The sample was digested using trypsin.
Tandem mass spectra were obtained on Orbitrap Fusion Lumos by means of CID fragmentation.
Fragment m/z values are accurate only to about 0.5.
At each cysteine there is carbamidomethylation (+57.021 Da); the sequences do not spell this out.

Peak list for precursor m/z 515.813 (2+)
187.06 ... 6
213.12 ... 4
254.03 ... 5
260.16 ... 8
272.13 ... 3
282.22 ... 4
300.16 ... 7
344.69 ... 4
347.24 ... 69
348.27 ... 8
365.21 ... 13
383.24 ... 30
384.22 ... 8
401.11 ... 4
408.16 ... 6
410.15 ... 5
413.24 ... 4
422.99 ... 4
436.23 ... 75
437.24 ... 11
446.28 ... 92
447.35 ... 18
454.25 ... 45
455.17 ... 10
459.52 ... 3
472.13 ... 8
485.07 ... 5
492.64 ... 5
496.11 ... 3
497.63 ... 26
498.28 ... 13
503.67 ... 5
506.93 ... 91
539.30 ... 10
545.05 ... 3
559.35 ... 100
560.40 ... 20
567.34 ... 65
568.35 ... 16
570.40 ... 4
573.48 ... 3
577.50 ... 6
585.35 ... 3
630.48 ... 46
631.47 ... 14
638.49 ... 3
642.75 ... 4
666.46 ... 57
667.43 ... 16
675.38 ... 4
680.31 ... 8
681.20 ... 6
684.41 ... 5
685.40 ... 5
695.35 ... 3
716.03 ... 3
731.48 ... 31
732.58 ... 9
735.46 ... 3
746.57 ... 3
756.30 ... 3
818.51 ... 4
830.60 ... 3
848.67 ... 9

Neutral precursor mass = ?
Taking the proton mass 1.00728 off the m/z and then multiplying by 2 gives 1029.611 Da.

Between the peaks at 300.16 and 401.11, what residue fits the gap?
A gap of 100.95 fits threonine (T), residue mass 101.05.

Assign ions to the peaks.
m/z 260.16: y2+ +IK
m/z 347.24: y3+ +S
m/z 446.28: y4+ +V
m/z 559.35: y5+ +I
m/z 630.48: y6+ +A
m/z 731.48: y7+ +T
m/z 187.06: b2+ +EG
m/z 300.16: b3+ +L
m/z 401.11: b4+ +T
m/z 472.13: b5+ +A
m/z 585.35: b6+ +I
m/z 684.41: b7+ +V
m/z 282.22: b3-H2O+
m/z 383.24: b4-H2O+
m/z 454.25: b5-H2O+
m/z 567.34: b6-H2O+
m/z 666.46: b7-H2O+
m/z 272.13: a3+
m/z 506.93: precursor-H2O++
m/z 384.22: b4-H2O+ M+1
m/z 447.35: y4+ M+1
m/z 455.17: b5-H2O+ M+1
m/z 560.40: y5+ M+1
m/z 568.35: b6-H2O+ M+1
m/z 631.47: y6+ M+1
m/z 667.43: b7-H2O+ M+1
m/z 732.58: y7+ M+1

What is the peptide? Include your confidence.
EGLTAIVSIK
Probability: 99%

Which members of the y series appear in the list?
y2, y3, y4, y5, y6 and y7.

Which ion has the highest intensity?
m/z 559.35, ion y5+, the last 5 residues (IVSIK), charge 1+.

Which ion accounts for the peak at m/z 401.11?
m/z 401.11 corresponds to b4+, i.e. the first 4 residues (EGLT), charge 1+.

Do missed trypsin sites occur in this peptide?
Missed sites: 0.